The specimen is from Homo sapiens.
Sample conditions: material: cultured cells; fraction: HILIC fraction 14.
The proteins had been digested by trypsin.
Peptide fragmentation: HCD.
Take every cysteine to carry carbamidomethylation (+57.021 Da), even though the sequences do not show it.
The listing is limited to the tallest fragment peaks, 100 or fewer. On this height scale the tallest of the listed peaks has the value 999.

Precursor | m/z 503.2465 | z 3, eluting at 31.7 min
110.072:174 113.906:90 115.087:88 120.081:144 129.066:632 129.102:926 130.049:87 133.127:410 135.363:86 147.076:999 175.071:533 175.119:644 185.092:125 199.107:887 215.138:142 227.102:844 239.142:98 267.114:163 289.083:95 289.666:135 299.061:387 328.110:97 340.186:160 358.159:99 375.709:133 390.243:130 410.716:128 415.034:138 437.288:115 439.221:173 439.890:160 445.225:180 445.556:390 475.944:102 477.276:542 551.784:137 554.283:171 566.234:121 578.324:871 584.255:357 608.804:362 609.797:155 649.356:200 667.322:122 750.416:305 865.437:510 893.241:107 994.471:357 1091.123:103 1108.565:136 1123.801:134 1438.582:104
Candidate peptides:
1) SSPELEDTATSSKR - 99%
Modifications: none; Formula: C60H102N18O27; Calculated monoisotopic mass: 1506.7162 Da; Error: +1.0 ppm; Explained intensity: 58%; Protein match: Proliferation marker protein Ki-67 (MKI67, P46013); Organism: Homo sapiens; Precursor neutral mass: 1506.718 Da; Stretches of unproven order: P3-E4, S12-K13
Matched peaks: 147.076 [a2+], 175.071 [b2+], 175.119 [y1+], 185.092 [internal SP], 199.107 [internal PE-CO], 227.102 [internal PE], 239.142 [y4++], 289.666 [y5++], 340.186 [internal PEL], 358.159 [internal LED], 375.709 [y7++], 390.243 [y3+], 445.225 [y12+++], 477.276 [y4+], 554.283 [y10++], 578.324 [y5+], 584.255 [internal PELED], 609.797 [y11-H2O++], 649.356 [y6+], 750.416 [y7+], 865.437 [y8+], 994.471 [y9+]